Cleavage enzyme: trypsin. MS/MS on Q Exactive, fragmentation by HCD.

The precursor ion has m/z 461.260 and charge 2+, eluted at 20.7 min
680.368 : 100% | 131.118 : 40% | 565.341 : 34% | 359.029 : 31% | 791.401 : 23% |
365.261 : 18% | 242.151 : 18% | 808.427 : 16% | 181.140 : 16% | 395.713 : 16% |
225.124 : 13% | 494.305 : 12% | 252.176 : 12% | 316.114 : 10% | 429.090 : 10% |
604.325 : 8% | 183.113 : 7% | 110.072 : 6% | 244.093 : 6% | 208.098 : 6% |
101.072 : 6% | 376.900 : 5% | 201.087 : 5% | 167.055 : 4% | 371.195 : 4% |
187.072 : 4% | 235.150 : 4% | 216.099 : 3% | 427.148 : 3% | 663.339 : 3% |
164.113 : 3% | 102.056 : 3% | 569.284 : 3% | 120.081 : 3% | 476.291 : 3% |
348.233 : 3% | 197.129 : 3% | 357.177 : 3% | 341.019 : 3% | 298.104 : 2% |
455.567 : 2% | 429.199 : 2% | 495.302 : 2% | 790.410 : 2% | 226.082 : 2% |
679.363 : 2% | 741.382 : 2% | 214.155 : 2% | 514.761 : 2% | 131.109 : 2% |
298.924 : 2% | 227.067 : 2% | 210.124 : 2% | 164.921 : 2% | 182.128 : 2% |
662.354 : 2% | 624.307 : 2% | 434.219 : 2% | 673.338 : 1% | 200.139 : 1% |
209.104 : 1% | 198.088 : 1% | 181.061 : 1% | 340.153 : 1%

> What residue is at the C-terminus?
Residue: arginine (R).

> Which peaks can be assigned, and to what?
| m/z | ion |
|---|---|
| 181.140 | y1 |
| 252.176 | y2 |
| 365.261 | y3 |
| 494.305 | y4 |
| 565.341 | y5 |
| 680.368 | y6 |
| 808.427 | y7 |
| 242.151 | b2 |
| 357.177 | b3 |
| 741.382 | b7 |
| 164.113 | y1-NH3 |
| 235.150 | y2-NH3 |
| 348.233 | y3-NH3 |
| 476.291 | y4-H2O |
| 662.354 | y6-H2O |
| 663.339 | y6-NH3 |
| 790.410 | y7-H2O |
| 791.401 | y7-NH3 |
| 395.713 | y7-H2O++ |
| 225.124 | b2-NH3 |
| 340.153 | b3-NH3 |
| 214.155 | a2 |
| 187.072 | internal DA |
| 201.087 | internal AE |
| 216.099 | internal QD-CO |
| 244.093 | internal QD |
| 298.104 | internal DAE-H2O |
| 316.114 | internal DAE |
| 429.199 | internal DAEI |
| 101.072 | imm Q |
| 102.056 | imm E |

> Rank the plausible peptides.
1) LQDAEIAR[Label:13C(6)]: very strong, 99%